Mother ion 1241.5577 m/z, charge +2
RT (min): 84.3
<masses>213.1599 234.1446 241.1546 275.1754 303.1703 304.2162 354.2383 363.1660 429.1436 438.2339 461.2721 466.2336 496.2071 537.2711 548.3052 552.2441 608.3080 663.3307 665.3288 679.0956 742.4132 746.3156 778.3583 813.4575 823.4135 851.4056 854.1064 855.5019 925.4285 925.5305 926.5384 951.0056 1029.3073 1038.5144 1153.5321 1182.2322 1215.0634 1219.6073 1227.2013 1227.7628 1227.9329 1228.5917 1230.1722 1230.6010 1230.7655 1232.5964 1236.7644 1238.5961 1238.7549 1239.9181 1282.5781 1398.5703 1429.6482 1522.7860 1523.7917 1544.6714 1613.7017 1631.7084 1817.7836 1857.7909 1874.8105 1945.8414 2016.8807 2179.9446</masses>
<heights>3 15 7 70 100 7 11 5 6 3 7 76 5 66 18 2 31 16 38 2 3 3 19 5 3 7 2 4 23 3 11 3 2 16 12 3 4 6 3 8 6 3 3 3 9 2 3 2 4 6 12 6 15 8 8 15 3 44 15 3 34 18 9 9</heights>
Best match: [Delta:H(2)C(2)]-IYYAAGWSDFEDLFDDSNISK
Confidence in the match: 90%
Theoretical neutral mass: 2481.1012 Da; Mass error: -0.2 ppm; Matched intensity: 81%; Backbone bonds with an ion: 17 of 20; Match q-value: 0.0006; Protein match: Sll0051 protein (sll0051, Q55162); Protein positions: 102-122; Measured neutral mass: 2481.101 Da
Ion assignments: 234.1446 y2 | 275.1754 a2 | 303.1703 b2 | 363.1660 int. YAAG | 438.2339 a3 | 461.2721 y4 | 466.2336 b3 | 537.2711 b4 | 548.3052 y5 | 608.3080 b5 | 663.3307 y6 | 665.3288 b6 | 778.3583 y7 | 823.4135 a7 | 851.4056 b7 | 925.4285 y8 | 1038.5144 y9 | 1153.5321 y10 | 1282.5781 y11 | 1429.6482 y12 | 1544.6714 y13 | 1613.7017 y14-18 | 1631.7084 y14 | 1817.7836 y15 | 1857.7909 y16-17 | 1874.8105 y16 | 1945.8414 y17 | 2016.8807 y18 | 2179.9446 y19

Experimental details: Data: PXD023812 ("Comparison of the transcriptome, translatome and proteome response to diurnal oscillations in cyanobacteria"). The sample derives from Synechocystis sp. PCC 6803 substr. GT-I. Conditions of this sample: strain: PCC 6803 substrain GT-I; material: cells; medium: BG-11; setting: turbidostat photobioreactor, artificial day-night light regime, 7% CO2. Digestion of the proteins employed trypsin. How were the spectra acquired? On Q Exactive HF, using HCD.